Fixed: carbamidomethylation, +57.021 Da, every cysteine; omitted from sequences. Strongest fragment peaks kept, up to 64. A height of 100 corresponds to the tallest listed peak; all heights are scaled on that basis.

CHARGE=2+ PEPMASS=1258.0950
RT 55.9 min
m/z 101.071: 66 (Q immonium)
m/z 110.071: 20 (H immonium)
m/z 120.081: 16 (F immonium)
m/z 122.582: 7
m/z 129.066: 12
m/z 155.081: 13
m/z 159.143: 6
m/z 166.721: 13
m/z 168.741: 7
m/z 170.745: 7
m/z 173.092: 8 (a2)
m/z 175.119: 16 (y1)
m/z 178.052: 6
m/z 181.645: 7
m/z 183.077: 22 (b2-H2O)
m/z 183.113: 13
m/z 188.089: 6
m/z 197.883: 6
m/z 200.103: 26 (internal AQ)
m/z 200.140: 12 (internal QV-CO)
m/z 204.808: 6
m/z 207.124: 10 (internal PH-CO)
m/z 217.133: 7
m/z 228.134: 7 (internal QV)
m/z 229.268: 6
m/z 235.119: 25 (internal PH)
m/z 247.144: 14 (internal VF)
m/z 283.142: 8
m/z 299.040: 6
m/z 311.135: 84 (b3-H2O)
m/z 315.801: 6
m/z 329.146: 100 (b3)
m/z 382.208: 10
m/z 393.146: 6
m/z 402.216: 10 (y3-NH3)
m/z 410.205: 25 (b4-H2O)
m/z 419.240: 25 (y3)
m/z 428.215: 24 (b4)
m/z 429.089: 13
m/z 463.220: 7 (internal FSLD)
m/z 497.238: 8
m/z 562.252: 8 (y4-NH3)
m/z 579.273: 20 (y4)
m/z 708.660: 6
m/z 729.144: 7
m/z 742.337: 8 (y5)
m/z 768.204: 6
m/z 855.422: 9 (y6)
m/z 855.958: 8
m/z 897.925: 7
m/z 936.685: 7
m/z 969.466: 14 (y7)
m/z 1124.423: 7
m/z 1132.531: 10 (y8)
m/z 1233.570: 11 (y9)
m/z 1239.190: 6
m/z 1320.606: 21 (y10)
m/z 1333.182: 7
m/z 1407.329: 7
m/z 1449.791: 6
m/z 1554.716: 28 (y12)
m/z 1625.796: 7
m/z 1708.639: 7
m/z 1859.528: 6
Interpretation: EAQVFSLDAPHSTYNLYCPFR
Certainty: 0.99
Modifications: only the fixed ones | Formula: C114H163N29O34S | Precursor mass error: +4.6 ppm | Species: Homo sapiens | Observed mass: 2514.175 Da

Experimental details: Material from Homo sapiens was analysed. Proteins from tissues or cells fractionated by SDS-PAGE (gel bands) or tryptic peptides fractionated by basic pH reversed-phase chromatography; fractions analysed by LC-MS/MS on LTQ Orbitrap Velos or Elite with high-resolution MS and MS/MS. The sample: clinical group: histologically normal; time: adult; material: platelets; extract: basic reversed-phase peptide fractionation; method: basic reversed-phase fractionation, LTQ Orbitrap Velos; fraction: 16. Fragmentation | HCD.